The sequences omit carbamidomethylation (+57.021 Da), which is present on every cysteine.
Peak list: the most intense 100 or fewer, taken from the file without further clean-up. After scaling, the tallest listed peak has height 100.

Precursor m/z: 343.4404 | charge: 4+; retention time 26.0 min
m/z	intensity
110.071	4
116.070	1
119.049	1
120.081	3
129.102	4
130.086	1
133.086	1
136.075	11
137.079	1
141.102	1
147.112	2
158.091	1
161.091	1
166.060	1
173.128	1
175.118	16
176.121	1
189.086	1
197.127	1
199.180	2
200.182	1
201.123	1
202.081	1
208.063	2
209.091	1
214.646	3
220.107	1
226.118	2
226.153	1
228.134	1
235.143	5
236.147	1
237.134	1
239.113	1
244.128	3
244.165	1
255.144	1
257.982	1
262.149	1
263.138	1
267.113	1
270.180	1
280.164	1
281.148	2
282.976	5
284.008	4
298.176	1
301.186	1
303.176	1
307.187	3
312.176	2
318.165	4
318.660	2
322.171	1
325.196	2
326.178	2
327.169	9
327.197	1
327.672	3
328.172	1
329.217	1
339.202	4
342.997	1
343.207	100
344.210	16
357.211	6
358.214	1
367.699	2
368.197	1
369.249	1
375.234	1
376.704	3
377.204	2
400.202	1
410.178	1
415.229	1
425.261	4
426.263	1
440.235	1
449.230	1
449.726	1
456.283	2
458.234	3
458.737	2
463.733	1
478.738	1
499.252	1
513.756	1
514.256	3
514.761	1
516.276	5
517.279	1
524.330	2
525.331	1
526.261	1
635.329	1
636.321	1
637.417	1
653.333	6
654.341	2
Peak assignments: Y immonium (136.075), y6++ (327.169), y6 (653.333), b3 (357.211), y5 (516.276), internal VY-CO (235.143), y1-H2O (129.102), H immonium (110.071), b3-H2O (339.202), y6-H2O++ (318.165), y7++ (376.704), b2 (244.128), y8++ (458.234), y6++ isotope (327.672), b2-H2O (226.118), y6 isotope (654.341), y8++ isotope (458.737), b4 (456.283), y7-H2O++ (367.699), y7++ isotope (377.204), y1 (147.112), y6-NH3++ (318.660), internal VH (237.134), y6-H2O (635.329), y2 (244.165), y4 (415.229), y3 (301.186), y5 isotope (517.279), y1-NH3 (130.086), internal HTNG (410.178), y8-NH3++ (449.726), y5-NH3 (499.252), b3 isotope (358.214), Y immonium isotope (137.079), internal HT (239.113), internal VY (263.138), a3 (329.217), y8-H2O++ (449.230), internal VY-CO isotope (236.147), y2-H2O (226.153), y6++ 2nd isotope (328.172)
Likeliest peptide: DKLVYVHTNGPK
Confidence: almost certain, 99%
PTMs: none; Elemental formula: C62H99N17O18; Calculated mass: 1369.7354 Da; Protein match: ATP-dependent RNA helicase DHX30 (DHX30, Q7L2E3); Taxon: Homo sapiens; Order taken from the database: D1-K2

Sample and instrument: The sample was sourced from Homo sapiens. For digestion, trypsin was used. Fragmented using HCD.